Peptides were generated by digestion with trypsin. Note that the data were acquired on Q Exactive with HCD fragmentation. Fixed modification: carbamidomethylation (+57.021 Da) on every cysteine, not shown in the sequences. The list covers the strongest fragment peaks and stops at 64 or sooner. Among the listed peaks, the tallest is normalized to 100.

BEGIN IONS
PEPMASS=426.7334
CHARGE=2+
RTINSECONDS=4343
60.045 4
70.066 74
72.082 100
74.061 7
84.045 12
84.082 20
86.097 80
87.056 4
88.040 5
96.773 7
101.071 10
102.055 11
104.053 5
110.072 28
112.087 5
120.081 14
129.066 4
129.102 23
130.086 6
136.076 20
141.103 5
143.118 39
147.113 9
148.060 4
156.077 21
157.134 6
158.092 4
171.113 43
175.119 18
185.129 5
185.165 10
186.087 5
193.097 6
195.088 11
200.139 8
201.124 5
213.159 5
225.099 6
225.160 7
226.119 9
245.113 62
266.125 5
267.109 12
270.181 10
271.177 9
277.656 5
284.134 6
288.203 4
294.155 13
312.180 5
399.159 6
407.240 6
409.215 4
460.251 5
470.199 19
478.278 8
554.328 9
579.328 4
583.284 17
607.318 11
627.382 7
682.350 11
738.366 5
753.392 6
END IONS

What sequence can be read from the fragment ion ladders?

The neutral mass of the precursor (m/z 426.7334, 2+) is 851.452 Da.

Starting from water plus a proton (19.018), the y series reads from the C-terminus:
y1 156.077: +137.059 = H
y2 284.134: +128.057 = Q
y3 399.159: +115.025 = D
y4 470.199: +71.040 = A
y5 583.284: +113.085 = L/I
y6 682.350: +99.066 = V
y7 753.392: +71.042 = A
Final y -> MH+: 99.07 = V

From the N-terminus, the b series, with one proton (1.007) as its origin:
b2 171.113: +170.106 = a gap consistent with A + V, or G + L/I
b3 270.181: +99.068 = V

The sequence assigned to this spectrum is VAVLADQH, and its computed mass is 851.450 Da. The steps do not tell L from I, so the letters chosen there are not shown by the ladders.

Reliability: 99%
Explained peaks: 72.082 imm. V; 86.097 imm. L/I; 171.113 b2; 143.118 a2; 110.072 imm. H; 156.077 y1; 470.199 y4; 583.284 y5; 84.045 imm. Q-NH3; 267.109 y2-NH3; 682.350 y6; 185.165 int VL-CO; 270.181 b3; 101.071 imm. Q; 399.159 y3; 284.134 y2; 157.134 int LA-CO; 753.392 y7; 88.040 imm. D; 266.125 y2-H2O; 213.159 int VL; 185.129 int LA